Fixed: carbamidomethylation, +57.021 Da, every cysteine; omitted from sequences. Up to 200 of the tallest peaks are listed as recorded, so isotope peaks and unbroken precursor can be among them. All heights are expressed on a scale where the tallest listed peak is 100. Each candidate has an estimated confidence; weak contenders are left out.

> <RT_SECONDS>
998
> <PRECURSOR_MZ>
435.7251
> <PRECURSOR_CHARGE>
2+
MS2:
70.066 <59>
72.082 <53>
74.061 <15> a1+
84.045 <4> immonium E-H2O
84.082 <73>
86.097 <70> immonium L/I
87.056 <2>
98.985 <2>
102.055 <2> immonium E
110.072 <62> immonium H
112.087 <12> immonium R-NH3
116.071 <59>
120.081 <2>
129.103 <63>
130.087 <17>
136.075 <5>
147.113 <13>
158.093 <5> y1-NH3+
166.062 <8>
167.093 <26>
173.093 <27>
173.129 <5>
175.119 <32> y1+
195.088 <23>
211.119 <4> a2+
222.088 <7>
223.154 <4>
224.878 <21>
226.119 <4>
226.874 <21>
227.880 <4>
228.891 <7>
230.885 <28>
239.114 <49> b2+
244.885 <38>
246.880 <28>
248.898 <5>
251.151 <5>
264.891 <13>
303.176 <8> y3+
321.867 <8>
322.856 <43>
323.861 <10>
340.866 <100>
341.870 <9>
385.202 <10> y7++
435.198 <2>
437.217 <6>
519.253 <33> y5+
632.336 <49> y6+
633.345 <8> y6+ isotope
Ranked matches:
1. THLSEAGR 0.99
Observed mass: 869.436 Da

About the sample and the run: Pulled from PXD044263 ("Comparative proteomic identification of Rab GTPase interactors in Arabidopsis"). Derived from Arabidopsis thaliana. Recorded for this sample: strain: Col-0; material: roots; treatment: naphthyl acetic acid; dose: 5 µM; time: 3 days after treatment (17 days growth); medium: 0.3x Murashige and Skoog, 1% sucrose, liquid; extract: anti-GFP co-immunoprecipitation of crosslinked microsomes. Protease used: trypsin. MS used: Q Exactive.